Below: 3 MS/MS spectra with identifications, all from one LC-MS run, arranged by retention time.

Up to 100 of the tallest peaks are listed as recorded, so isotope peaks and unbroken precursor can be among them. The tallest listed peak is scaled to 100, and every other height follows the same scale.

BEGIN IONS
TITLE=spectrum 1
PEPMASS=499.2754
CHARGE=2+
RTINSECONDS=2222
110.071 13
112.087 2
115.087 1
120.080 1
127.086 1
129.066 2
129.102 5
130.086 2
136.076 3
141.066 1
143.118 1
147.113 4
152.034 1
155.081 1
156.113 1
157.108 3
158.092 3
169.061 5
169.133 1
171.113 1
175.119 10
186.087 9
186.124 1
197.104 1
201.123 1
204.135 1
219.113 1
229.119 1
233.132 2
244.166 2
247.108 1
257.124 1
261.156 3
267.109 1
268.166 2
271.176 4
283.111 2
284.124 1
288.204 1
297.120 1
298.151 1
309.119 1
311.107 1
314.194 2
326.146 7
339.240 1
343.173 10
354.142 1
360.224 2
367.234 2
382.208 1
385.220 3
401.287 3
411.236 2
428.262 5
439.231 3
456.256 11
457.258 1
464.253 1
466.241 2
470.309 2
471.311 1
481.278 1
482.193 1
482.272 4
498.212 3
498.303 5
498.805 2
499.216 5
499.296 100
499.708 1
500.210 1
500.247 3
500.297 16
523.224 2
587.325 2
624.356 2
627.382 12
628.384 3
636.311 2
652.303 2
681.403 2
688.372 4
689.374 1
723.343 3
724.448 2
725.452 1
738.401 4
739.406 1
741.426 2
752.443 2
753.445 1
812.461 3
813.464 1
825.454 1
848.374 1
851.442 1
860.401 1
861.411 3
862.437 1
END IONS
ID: GQANPGLVNK [near certain]
Measured neutral mass: 996.536 Da
Annotated peaks: y1 = 147.113, y2 = 261.156, y3 = 360.224, y6 = 627.382, y6 2+ = 314.194, y7 = 741.426, y8 = 812.461, b2 = 186.087, b3 = 257.124, b9 = 851.442, y1-H2O = 129.102, y1-NH3 = 130.086, b2-NH3 = 169.061, b4-NH3 = 354.142, a2 = 158.092, int(PGL) = 268.166, int(PGLV) = 367.234, int(NPGL) = 382.208, int(PGLVN) = 481.278, y6 M+1 = 628.384, y8 M+1 = 813.464
Probable second peptide in the scan: HEQGAIHAADGYAR (3+, m/z 499.24): y1 = 175.119, b2 = 267.109, y4 = 466.241, b5 = 523.224, b6 = 636.311, y6 = 652.303, y7 = 723.343, y8 = 860.401

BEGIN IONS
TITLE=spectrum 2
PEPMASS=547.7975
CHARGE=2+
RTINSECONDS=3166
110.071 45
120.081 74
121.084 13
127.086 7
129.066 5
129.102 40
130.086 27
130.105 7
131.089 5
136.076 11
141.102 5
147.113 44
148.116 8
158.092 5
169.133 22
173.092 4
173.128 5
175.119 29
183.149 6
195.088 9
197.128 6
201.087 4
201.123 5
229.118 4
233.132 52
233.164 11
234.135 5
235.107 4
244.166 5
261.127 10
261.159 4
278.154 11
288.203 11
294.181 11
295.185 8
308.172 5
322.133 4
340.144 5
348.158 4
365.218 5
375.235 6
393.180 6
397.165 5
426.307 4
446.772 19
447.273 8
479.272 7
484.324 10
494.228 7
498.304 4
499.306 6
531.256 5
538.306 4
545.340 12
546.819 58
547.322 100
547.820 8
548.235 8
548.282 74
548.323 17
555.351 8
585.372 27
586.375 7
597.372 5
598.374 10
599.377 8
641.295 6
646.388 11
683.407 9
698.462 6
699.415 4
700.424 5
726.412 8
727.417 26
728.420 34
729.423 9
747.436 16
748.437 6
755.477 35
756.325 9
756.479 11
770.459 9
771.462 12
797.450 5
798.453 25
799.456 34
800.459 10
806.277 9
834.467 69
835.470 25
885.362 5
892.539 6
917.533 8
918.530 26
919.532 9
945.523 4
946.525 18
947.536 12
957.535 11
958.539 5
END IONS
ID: M(+15.99)ISTTGISLR [near certain]
Measured neutral mass: 1093.580 Da
Annotated peaks: y1 = 175.119, y2 = 288.203, y3 = 375.235, y5 = 545.340, y6 = 646.388, y7 = 747.436, y8 = 834.467, b2 = 261.127, b3 = 348.158, y1-NH3 = 158.092, y7-H2O 2+ = 365.218, b2-CH4SO = 197.128, a2 = 233.132, a2 M+1 = 234.135, y7 M+1 = 748.437, y8 M+1 = 835.470
Probable second peptide in the scan: AMHGLPVTIR (2+, m/z 547.81): b3 = 340.144, b4 = 397.165, y5 = 585.372, y7 = 755.477, y8 = 892.539

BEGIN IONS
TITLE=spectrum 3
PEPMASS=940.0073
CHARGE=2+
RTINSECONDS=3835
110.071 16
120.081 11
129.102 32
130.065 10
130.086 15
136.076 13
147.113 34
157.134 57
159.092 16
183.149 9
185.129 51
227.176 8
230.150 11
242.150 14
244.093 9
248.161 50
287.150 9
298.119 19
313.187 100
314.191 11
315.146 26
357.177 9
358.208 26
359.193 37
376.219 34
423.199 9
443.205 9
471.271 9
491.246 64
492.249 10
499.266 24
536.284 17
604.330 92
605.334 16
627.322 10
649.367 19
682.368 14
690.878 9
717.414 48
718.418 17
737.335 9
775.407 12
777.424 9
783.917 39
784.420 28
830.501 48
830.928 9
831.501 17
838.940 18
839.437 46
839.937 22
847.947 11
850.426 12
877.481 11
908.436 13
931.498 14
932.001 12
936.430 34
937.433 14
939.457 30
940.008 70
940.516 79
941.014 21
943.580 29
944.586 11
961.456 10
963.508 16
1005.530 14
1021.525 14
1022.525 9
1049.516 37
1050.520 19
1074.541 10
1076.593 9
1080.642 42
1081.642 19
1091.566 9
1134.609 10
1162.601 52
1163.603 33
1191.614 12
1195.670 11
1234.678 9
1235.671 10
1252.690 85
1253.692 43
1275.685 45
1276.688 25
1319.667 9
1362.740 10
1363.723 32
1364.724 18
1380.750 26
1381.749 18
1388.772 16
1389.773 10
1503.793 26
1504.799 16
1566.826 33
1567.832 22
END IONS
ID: ALQWQGDHLLILDQTK [near certain]
Measured neutral mass: 1878.000 Da
Annotated peaks: y1 = 147.113, y2 = 248.161, y3 = 376.219, y4 = 491.246, y5 = 604.330, y6 = 717.414, y7 = 830.501, y8 = 943.580, y9 = 1080.642, y10 = 1195.670, y11 = 1252.690, y12 = 1380.750, y12 2+ = 690.878, y13 = 1566.826, y13 2+ = 783.917, y14 2+ = 847.947, b2 = 185.129, b3 = 313.187, b4 = 499.266, b5 = 627.322, b8 = 936.430, b9 = 1049.516, b10 = 1162.601, b11 = 1275.685, b12 = 1388.772, b13 = 1503.793, y1-H2O = 129.102, y1-NH3 = 130.086, y2-H2O = 230.150, y3-H2O = 358.208, y3-NH3 = 359.193, y11-H2O = 1234.678, y11-NH3 = 1235.671, y12-H2O = 1362.740, y12-NH3 = 1363.723, y12-NH3 2+ = 682.368, y13-NH3 2+ = 775.407, y14-H2O 2+ = 838.940, y14-NH3 2+ = 839.437, a2 = 157.134, a4 = 471.271, a8 = 908.436, a9 = 1021.525, a10 = 1134.609, p-NH3 2+ = 931.498, p 2+ = 940.008, int(LL) = 227.176, int(LQ) = 242.150, int(DQ) = 244.093, int(QW-CO) = 287.150, int(QW) = 315.146, int(LDQ) = 357.177, int(GDHL) = 423.199, int(QWQ) = 443.205, immonium H = 110.071, immonium W = 159.092, b3 M+1 = 314.191, y4 M+1 = 492.249, y5 M+1 = 605.334, y6 M+1 = 718.418, y13 2+ M+1 = 784.420, y7 M+1 = 831.501, y14-NH3 2+ M+1 = 839.937, p-NH3 2+ M+1 = 932.001, b8 M+1 = 937.433, p 2+ M+1 = 940.516, p 2+ M+2 = 941.014, y8 M+1 = 944.586, a9 M+1 = 1022.525, b9 M+1 = 1050.520, y9 M+1 = 1081.642, b10 M+1 = 1163.603, y11 M+1 = 1253.692, b11 M+1 = 1276.688, y12-NH3 M+1 = 1364.724, y12 M+1 = 1381.749, b12 M+1 = 1389.773, b13 M+1 = 1504.799, y13 M+1 = 1567.832

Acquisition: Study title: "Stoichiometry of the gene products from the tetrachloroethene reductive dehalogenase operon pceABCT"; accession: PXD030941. The sample comes from Dehalobacter restrictus. Protease for the digest: trypsin. Data were collected with HCD fragmentation on Orbitrap Exploris 480.